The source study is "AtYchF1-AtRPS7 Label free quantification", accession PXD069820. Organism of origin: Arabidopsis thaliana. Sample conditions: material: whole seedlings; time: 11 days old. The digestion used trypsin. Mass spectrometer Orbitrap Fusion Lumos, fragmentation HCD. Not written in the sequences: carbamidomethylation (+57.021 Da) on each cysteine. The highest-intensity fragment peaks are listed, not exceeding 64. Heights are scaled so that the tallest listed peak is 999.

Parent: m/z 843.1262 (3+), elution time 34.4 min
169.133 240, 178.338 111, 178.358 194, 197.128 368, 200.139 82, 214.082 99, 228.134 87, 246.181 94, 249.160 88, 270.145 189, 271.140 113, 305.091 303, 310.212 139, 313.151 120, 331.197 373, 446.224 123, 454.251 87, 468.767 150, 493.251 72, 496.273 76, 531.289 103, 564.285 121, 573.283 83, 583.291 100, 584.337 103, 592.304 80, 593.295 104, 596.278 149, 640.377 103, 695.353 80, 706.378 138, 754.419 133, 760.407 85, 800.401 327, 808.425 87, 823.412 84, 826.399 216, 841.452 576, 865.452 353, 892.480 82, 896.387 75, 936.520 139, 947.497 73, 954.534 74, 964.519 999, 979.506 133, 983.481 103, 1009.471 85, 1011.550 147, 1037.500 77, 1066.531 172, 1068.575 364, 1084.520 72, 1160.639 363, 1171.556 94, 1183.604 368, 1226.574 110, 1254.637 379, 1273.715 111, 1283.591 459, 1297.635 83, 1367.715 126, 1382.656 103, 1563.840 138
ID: VSTLAAQHGVPVIADGGISNSGHIVK (0.99)
Molecular formula: C110H183N33O35
Theoretical neutral mass: 2526.3554 Da
Mass error: +0.5 ppm
Intensity explained: 57%
Observed mass: 2526.357 Da
Annotated peaks:
internal VP-CO	169.133
internal VP	197.128
internal GGI	228.134
y2	246.181
b3-H2O	270.145
internal AAQ	271.140
internal PVI	310.212
y9-H2O 2+	468.767
internal PVIAD	496.273
b11 2+	531.289
y12 2+	592.304
y6	640.377
y7	754.419
b8	808.425
y8	841.452
b9	865.452
y9-H2O	936.520
b10-NH3	947.497
y9	954.534
b10	964.519
b21-NH3 2+	979.506
y10	1011.550
y11	1068.575
b12	1160.639
y12	1183.604
y13	1254.637
b13	1273.715
y14	1367.715
y16	1563.840